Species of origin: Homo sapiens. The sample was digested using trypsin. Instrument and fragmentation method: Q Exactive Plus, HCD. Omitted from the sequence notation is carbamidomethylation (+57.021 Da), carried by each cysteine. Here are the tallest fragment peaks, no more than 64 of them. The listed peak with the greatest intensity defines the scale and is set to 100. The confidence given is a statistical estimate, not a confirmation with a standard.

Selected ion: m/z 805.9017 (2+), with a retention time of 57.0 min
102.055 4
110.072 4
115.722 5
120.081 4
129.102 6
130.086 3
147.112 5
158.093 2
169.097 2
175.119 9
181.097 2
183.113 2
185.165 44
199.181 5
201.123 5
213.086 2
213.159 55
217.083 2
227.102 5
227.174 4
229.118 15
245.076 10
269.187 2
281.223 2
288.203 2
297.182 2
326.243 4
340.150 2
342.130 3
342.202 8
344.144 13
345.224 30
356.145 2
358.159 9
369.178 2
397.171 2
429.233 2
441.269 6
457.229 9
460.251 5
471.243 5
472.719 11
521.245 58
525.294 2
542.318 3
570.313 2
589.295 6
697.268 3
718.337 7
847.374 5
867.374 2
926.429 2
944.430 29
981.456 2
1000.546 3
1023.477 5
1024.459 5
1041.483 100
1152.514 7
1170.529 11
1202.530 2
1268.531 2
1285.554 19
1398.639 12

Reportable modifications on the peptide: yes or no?
No, none.

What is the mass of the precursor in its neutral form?
It is 1609.789 Da, since (m/z − 1.00728) × 2 gives that value.

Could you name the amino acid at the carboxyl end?
Arginine (R).

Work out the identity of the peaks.
y9 at 1041.483 | y9^2 at 521.245 | b2 at 213.159 | a2 at 185.165 | y3 at 345.224 | y8 at 944.430 | y11 at 1285.554 | int. LD at 229.118 | y12 at 1398.639 | y8^2 at 472.719 | y10 at 1170.529 | int. DE at 245.076 | int. LDE at 358.159 | y1 at 175.119 | int. LLD at 342.202 | y6 at 718.337 | y10-18 at 1152.514 | y5 at 589.295 | b4 at 441.269 | y9-18 at 1023.477 | y4 at 460.251 | int. LLDE at 471.243 | y9-17 at 1024.459 | y7 at 847.374 | int. EP at 227.102 | int. LL-28 at 199.181 | int. LD-28 at 201.123 | Imm-E at 102.055 | int. LL at 227.174 | b3 at 326.243 | int. DEP at 342.130 | a5 at 542.318 | int. PPEEED at 697.268 | int. LDE-18 at 340.150 | int. DE-28 at 217.083 | y2 at 288.203 | y11-17 at 1268.531 | y8-18 at 926.429 | b5 at 570.313 | int. PEE at 356.145 | y1-17 at 158.093

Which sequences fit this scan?
VLLDEPPEEEDGLR
How sure: confident

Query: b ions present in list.
b2, b3, b4 and b5.

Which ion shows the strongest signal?
Assignment for m/z 1041.483: y9, i.e. the last 9 residues (PPEEEDGLR), charge 1+.